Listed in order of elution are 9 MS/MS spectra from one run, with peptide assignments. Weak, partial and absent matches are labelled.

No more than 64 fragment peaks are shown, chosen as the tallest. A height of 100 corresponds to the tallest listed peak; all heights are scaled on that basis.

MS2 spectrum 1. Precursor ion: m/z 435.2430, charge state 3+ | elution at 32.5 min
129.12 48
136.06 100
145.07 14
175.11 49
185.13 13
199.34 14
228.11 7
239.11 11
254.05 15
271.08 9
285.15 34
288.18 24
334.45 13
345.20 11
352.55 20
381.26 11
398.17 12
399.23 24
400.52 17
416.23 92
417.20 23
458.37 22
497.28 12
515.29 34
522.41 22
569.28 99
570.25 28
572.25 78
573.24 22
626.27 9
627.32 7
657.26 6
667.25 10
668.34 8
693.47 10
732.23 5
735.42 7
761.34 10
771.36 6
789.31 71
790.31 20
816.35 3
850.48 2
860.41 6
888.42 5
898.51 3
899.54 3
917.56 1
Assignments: 175.11 -> y1 +R; 288.18 -> y2 +L; 416.23 -> y3 +Q; 515.29 -> y4 +V; 572.25 -> y5 +G; 735.42 -> y6 +Y; 850.48 -> y7 +D; 254.05 -> b2 +PR; 228.11 -> b4++ +LS; 569.28 -> b5 +D; 285.15 -> b5++; 732.23 -> b6 +Y; 789.31 -> b7 +G; 888.42 -> b8 +V; 271.08 -> y2-NH3; 398.17 -> y3-H2O; 399.23 -> y3-NH3; 497.28 -> y4-H2O; 771.36 -> b7-H2O; 860.41 -> a8; 136.06 -> imm. Y; 417.20 -> y3 isotope; 570.25 -> b5 isotope; 573.24 -> y5 isotope; 790.31 -> b7 isotope
Proposed sequence: PRLSDYGVQLR
Confidence: very high
PTMs: none
Monoisotopic mass: 1302.7044 Da
Backbone bonds with an ion: 8 of 10
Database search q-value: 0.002
Order not fixed by the main ion series: P1-R2, L3-S4

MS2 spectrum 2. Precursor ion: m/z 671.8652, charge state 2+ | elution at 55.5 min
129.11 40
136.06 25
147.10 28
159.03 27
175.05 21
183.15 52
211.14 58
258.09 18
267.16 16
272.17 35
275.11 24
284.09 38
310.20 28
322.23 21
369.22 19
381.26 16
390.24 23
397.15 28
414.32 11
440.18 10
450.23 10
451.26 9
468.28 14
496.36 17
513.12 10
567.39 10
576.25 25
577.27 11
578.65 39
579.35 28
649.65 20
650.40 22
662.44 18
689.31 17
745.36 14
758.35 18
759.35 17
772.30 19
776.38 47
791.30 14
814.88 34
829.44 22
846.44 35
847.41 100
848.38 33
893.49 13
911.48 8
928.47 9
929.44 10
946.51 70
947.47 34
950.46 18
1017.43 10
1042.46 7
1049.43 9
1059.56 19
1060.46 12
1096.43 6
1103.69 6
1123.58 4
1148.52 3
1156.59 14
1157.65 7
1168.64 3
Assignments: 147.10 -> y1 +K; 275.11 -> y2 +Q; 390.24 -> y3 +N[Deamidated]; 576.25 -> y5 +SV; 689.31 -> y6 +L; 776.38 -> y7 +S; 847.41 -> y8 +A; 946.51 -> y9 +V; 1059.56 -> y10 +L; 1156.59 -> y11 +P; 578.65 -> y11++; 284.09 -> b3 +DAP; 397.15 -> b4 +L; 496.36 -> b5 +V; 567.39 -> b6 +A; 129.11 -> y1-H2O; 258.09 -> y2-NH3; 758.35 -> y7-H2O; 829.44 -> y8-H2O; 928.47 -> y9-H2O; 929.44 -> y9-NH3; 1042.46 -> y10-NH3; 159.03 -> a2; 369.22 -> a4; 468.28 -> a5; 1168.64 -> a12; 577.27 -> y5 isotope; 848.38 -> y8 isotope; 947.47 -> y9 isotope; 1060.46 -> y10 isotope; 1157.65 -> y11 isotope
Proposed sequence: DAPLVASLSVN[Deamidated]QK
Confidence: high
Could also be: DAPLVASLSVNQ[Deamidated]K (very low)
PTMs: deamidation on N11
Monoisotopic mass: 1341.7140 Da
Backbone bonds with an ion: 10 of 12
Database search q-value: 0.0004
Order not fixed by the main ion series: D1-A2, S9-V10

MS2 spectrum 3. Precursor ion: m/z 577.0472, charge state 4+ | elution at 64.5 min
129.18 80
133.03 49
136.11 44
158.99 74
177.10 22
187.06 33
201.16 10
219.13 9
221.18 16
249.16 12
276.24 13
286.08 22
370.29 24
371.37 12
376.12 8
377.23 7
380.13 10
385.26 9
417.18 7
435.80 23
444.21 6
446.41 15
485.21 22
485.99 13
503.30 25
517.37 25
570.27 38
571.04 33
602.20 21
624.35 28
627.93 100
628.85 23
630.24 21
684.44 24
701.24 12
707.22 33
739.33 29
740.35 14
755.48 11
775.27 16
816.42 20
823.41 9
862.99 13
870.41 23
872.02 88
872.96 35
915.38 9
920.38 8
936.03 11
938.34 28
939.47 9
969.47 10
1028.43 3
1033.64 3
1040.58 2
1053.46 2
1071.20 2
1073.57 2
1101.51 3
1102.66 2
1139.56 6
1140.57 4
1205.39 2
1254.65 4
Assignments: 503.30 -> y4; 602.20 -> y5 +V; 739.33 -> y6 +H; 370.29 -> y6++; 870.41 -> y7 +M; 435.80 -> y7++; 969.47 -> y8 +V; 1139.56 -> y10 +GL; 570.27 -> y10++; 1254.65 -> y11 +D; 627.93 -> y11++; 684.44 -> y12++ +L; 823.41 -> y14++ +DY; 872.02 -> y15++ +P; 936.03 -> y16++ +K; 624.35 -> y16+++; 707.22 -> y18+++ +TF; 187.06 -> b2 +DA; 775.27 -> b7; 938.34 -> b8 +Y; 862.99 -> y15-H2O++; 417.18 -> b4-H2O; 920.38 -> b8-H2O; 1205.39 -> b11-H2O; 1071.20 -> b19-H2O++; 158.99 -> a2; 485.21 -> y4-H2O or y8++; 136.11 -> imm. Y; 740.35 -> y6 isotope; 939.47 -> b8 isotope; 1140.57 -> y10 isotope
Proposed sequence: DATFKPDYLDGLVMHVEK[Acetyl]GK
Confidence: high
PTMs: acetylation on K18
Monoisotopic mass: 2304.1460 Da
Backbone bonds with an ion: 13 of 19
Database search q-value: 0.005
Order not fixed by the main ion series: D1-A2, T3-F4, G11-L12, E17-K20

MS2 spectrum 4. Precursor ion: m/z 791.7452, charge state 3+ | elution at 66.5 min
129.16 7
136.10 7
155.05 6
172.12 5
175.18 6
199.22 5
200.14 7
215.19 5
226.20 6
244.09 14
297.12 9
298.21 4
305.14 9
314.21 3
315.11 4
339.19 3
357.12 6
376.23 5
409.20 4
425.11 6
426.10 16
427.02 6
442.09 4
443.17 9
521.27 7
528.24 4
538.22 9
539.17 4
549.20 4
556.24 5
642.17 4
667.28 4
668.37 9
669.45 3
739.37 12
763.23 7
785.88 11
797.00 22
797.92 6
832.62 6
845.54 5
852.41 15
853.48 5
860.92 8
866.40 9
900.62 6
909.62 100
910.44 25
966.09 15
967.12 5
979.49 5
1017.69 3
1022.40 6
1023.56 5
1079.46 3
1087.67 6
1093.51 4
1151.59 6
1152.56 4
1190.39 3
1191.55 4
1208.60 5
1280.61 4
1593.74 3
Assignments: 521.27 -> y4; 668.37 -> y5 +F; 739.37 -> y6 +A; 852.41 -> y7 +I; 1151.59 -> y10 +EAV; 1280.61 -> y11 +E; 797.00 -> y14++ +PSQ; 832.62 -> y15++ +A; 860.92 -> y16++ +G; 909.62 -> y17++ +P; 966.09 -> y18++ +L; 1087.67 -> y20++ +NE; 200.14 -> b2 +QA; 314.21 -> b3 +N; 443.17 -> b4 +E; 556.24 -> b5 +L; 1093.51 -> b11; 129.16 -> y1-H2O; 297.12 -> b3-NH3; 425.11 -> b4-H2O; 426.10 -> b4-NH3; 667.28 -> b13-H2O++; 172.12 -> a2; 528.24 -> a5; 538.22 -> b5-H2O or b11-H2O++; 785.88 -> prec-H2O+++; 427.02 -> b4-NH3 isotope; 669.45 -> y5 isotope; 1152.56 -> y10 isotope
Proposed sequence: QANELPGAPSQEEAVIAFGK[Acetyl]FK
Confidence: low
Could also be: QANELPGAPSQEEAVIAFGKFK[Acetyl] (very low)

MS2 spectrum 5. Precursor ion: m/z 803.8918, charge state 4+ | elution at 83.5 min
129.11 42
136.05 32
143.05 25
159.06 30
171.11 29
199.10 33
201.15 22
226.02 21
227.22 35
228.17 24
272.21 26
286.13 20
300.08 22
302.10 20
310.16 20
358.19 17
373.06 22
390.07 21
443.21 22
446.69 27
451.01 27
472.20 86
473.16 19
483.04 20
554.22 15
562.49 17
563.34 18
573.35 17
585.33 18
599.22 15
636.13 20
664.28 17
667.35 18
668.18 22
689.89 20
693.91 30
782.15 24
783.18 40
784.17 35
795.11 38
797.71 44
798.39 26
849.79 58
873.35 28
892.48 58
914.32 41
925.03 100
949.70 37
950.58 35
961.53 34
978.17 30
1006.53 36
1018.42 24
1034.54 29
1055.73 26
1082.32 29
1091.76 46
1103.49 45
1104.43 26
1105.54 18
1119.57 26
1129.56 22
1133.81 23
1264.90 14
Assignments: 554.22 -> y6; 667.35 -> y7 +L; 892.48 -> y9 +PQ; 446.69 -> y9++; 1006.53 -> y10 +N; 1119.57 -> y11 +I; 171.11 -> b2 +VA; 286.13 -> b3 +D; 472.20 -> b5 +DA; 599.22 -> b11++; 143.05 -> a2; 664.28 -> b7-H2O or b12++; 136.05 -> imm. Y; 473.16 -> b5 isotope
Proposed sequence: VADDAPLMERVEYM[Oxidation]LQSQ[Deamidated]INPQLAGHGGR
Confidence: very low
Could also be: VADDAPLMERVEYM[Oxidation]LQ[Deamidated]SQINPQLAGHGGR (very low); VADDAPLMERVEYM[Oxidation]LQSQINPQLAGHGGR isolated at M+1 (very low); VADDAPLM[Oxidation]ERVEYMLQSQINPQLAGHGGR isolated at M+1 (very low)

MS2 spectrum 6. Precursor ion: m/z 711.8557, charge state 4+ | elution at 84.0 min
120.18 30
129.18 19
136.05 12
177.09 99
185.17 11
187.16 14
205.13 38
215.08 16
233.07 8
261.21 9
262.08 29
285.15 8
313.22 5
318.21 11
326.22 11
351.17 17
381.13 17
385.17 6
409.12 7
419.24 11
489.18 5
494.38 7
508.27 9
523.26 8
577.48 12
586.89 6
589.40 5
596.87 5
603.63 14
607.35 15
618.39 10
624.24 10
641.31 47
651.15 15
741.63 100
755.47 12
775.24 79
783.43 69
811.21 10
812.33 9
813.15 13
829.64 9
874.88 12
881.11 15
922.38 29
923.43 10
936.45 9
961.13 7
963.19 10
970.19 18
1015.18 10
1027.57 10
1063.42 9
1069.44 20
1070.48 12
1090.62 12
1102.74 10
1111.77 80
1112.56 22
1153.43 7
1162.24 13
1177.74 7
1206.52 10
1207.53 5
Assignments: 351.17 -> y3 +GFK; 523.26 -> y5 +GN[Deamidated]; 651.15 -> y6 +Q; 326.22 -> y6++; 922.38 -> y9 +SAI; 1069.44 -> y10 +F; 1206.52 -> y11 +H; 970.19 -> y18++; 1027.57 -> y19++ +D; 1063.42 -> y20++ +A; 1111.77 -> y21++ +P; 741.63 -> y21+++; 1162.24 -> y22++ +T; 775.24 -> y22+++; 205.13 -> b2 +GF; 262.08 -> b3 +G; 409.12 -> b4 +F; 961.13 -> y18-H2O++; 177.09 -> a2; 381.13 -> a4; 120.18 -> imm. F; 923.43 -> y9 isotope; 1070.48 -> y10 isotope; 1207.53 -> y11 isotope
Proposed sequence: GFGFITPADGSKDVFVHFSAIQGN[Deamidated]GFK
Confidence: very high
PTMs: deamidation on N24
Monoisotopic mass: 2843.3919 Da
Backbone bonds with an ion: 14 of 26
Order not fixed by the main ion series: G1-F2, G10-V16, S19-I21, G23-N24, G25-K27

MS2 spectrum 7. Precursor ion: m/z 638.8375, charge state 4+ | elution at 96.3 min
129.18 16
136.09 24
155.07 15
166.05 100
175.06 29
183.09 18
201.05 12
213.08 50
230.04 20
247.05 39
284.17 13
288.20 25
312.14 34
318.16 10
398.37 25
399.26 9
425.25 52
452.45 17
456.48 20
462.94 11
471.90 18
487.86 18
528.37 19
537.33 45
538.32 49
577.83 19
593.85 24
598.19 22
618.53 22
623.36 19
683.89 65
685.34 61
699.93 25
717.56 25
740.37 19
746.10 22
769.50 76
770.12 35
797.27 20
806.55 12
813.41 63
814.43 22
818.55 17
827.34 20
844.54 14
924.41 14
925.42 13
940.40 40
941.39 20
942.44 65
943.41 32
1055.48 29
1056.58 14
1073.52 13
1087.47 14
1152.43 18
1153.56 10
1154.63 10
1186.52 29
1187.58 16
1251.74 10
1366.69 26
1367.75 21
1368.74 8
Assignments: 175.06 -> y1 +R; 288.20 -> y2 +L; 425.25 -> y3 +H; 213.08 -> y3++; 538.32 -> y4 +I; 685.34 -> y5 +F; 813.41 -> y6 +Q; 942.44 -> y7 +E; 471.90 -> y7++; 1154.63 -> y9 +VL; 577.83 -> y9++; 1366.69 -> y11 +PD; 683.89 -> y11++; 456.48 -> y11+++; 769.50 -> y20+++; 818.55 -> y21+++ +M[Oxidation]; 247.05 -> b2 +VM[Oxidation]; 318.16 -> b3 +A; 1073.52 -> b10; 537.33 -> b10++; 1186.52 -> b11 +L; 593.85 -> b11++; 699.93 -> b13++ +PD; 924.41 -> y7-H2O; 528.37 -> y8++ or b10-H2O++; 740.37 -> y12++ or b14-H2O++; 1055.48 -> y8 or b10-H2O; 814.43 -> y6 isotope; 943.41 -> y7 isotope; 1187.58 -> b11 isotope; 1367.75 -> y11 isotope
Proposed sequence: VM[Oxidation]AEN[Deamidated]GRLNALPDVLEQFIHLR
Confidence: high
Could also be: VM[Oxidation]AENGRLN[Deamidated]ALPDVLEQFIHLR (very low)
PTMs: oxidation on M2 and deamidation on N5
Monoisotopic mass: 2551.3217 Da
Backbone bonds with an ion: 13 of 21
Order not fixed by the main ion series: E4-A10, P12-D13, V14-L15

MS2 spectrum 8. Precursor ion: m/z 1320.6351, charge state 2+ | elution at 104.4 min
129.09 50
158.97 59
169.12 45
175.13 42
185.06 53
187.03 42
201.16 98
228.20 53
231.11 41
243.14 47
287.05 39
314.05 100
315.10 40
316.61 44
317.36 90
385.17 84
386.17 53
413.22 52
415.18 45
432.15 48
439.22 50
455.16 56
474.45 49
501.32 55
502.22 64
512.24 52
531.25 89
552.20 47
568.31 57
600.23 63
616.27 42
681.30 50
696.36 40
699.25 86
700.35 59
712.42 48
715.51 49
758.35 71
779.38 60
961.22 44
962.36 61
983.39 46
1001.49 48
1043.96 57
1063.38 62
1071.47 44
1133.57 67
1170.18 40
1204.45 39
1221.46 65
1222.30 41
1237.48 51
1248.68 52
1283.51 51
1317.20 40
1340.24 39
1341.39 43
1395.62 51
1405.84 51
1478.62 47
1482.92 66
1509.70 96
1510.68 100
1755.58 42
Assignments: 317.36 -> y3 +AVK; 531.25 -> y5 +DV; 715.51 -> y7 +AI; 1133.57 -> y11; 1248.68 -> y12 +D; 1395.62 -> y13 +F; 1509.70 -> y14 +N; 1755.58 -> y16 +DM; 201.16 -> b2 +SL; 314.05 -> b3 +I; 385.17 -> b4 +A; 600.23 -> b6 +SQ; 699.25 -> b7 +V; 129.09 -> y1-H2O; 228.20 -> y2-H2O; 681.30 -> b7-H2O; 983.39 -> b9-NH3; 158.97 -> imm. W; 1510.68 -> y14 isotope
Proposed sequence: SLIASQVWDMNFDSDTN[Deamidated]AIDVAVK
Confidence: high
PTMs: deamidation on N17
Monoisotopic mass: 2639.2425 Da
Backbone bonds with an ion: 13 of 23
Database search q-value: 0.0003
Order not fixed by the main ion series: S1-L2, S5-Q6, D9-M10, S14-N17, A18-I19, D20-V21, A22-K24

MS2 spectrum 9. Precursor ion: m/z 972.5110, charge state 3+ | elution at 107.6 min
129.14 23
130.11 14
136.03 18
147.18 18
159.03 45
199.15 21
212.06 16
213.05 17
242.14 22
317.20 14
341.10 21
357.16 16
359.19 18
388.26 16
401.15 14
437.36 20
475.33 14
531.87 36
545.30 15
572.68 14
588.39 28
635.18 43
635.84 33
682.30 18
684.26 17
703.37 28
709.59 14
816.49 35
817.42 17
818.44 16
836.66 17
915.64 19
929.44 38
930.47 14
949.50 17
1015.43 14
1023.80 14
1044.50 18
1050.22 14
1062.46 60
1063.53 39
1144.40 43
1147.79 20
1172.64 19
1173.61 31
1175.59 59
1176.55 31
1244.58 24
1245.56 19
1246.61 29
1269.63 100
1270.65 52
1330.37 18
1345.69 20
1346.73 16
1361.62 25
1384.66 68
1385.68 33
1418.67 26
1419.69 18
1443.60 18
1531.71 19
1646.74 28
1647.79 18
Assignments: 147.18 -> y1 +K; 317.20 -> y3 +AV; 159.03 -> y3++; 388.26 -> y4 +A; 703.37 -> y7 +N[Deamidated]SL; 816.49 -> y8 +L; 1172.64 -> y11 +NEL; 1269.63 -> y12 +P; 635.18 -> y12++; 1384.66 -> y13 +D; 242.14 -> b2 +LQ; 949.50 -> b7; 475.33 -> b7++; 1062.46 -> b8 +L; 531.87 -> b8++; 1175.59 -> b9 +I; 1246.61 -> b10 +A; 1361.62 -> b11 +D; 1418.67 -> b12 +G; 1531.71 -> b13 +I; 1646.74 -> b14 +D; 129.14 -> y1-H2O; 1044.50 -> b8-H2O; 588.39 -> y6 or b9++; 929.44 -> y9 or b16++; 136.03 -> imm. Y; 817.42 -> y8 isotope; 1063.53 -> b8 isotope; 1176.55 -> b9 isotope; 1270.65 -> y12 isotope; 1385.68 -> y13 isotope; 1419.69 -> b12 isotope; 1647.79 -> b14 isotope
Proposed sequence: LQQYREMLIADGIDPNELLN[Deamidated]SLAAVK
Confidence: very high
PTMs: deamidation on N20
Monoisotopic mass: 2914.5110 Da
Backbone bonds with an ion: 15 of 25
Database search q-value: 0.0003
Order not fixed by the main ion series: L1-Q2, Q3-M7, N16-L18, N20-L22, A24-V25

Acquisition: The peptides come from proteins digested with trypsin. Acquisition details: instrument Orbitrap Fusion, fragmentation HCD. Expect fragment mass errors of up to 0.5 m/z.